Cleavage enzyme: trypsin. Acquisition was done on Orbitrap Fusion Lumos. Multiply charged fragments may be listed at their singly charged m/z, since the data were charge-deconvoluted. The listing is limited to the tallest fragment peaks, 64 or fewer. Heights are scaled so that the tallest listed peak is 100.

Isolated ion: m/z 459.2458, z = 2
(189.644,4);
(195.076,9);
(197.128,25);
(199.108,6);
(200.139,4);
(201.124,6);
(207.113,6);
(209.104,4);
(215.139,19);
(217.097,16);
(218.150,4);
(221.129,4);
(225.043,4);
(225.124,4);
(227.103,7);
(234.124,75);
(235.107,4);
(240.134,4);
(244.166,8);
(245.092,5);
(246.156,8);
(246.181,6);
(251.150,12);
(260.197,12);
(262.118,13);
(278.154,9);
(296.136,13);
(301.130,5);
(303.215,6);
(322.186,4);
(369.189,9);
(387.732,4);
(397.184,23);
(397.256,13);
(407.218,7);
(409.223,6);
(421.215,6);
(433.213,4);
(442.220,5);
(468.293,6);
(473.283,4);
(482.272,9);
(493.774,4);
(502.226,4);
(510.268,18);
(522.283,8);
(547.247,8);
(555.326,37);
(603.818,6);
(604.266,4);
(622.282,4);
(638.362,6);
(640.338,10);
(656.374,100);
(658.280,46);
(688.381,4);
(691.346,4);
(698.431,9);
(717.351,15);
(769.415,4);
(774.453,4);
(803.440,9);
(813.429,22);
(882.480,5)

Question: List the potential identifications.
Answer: {"NFTSAHLK": "confident"}

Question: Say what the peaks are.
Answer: 260.20 is y2, 397.26 is y3, 468.29 is y4, 555.33 is y5, 656.37 is y6, 803.44 is y7, 262.12 is b2, 638.36 is y6-H2O, 245.09 is b2-NH3, 234.12 is a2, 209.10 is int(AH), 251.15 is int(HL), 296.14 is int(SAH), 322.19 is int(AHL), 397.18 is int(TSAH), 409.22 is int(SAHL)